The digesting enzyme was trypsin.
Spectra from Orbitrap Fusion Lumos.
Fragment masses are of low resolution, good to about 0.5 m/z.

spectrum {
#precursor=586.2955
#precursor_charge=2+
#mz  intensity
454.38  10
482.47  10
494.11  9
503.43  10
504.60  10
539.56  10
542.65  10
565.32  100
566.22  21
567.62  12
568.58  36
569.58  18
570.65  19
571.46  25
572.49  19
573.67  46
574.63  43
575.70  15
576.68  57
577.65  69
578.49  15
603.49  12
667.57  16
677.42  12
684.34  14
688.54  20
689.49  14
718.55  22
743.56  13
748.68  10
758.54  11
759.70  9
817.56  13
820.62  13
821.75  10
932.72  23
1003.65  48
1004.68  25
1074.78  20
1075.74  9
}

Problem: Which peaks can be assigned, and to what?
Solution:
ion	m/z
b5	454.38
precursor-H2O^2	577.65
y5	603.49
b7	684.34
y6	718.55
y7	817.56
y8	932.72
y9	1003.65
y9 isotope	1004.68
y10	1074.78
y10 isotope	1075.74

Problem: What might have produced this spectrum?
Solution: PAADVDDDILK, high, 99%

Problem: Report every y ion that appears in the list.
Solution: y5, y6, y7, y8, y9 and y10.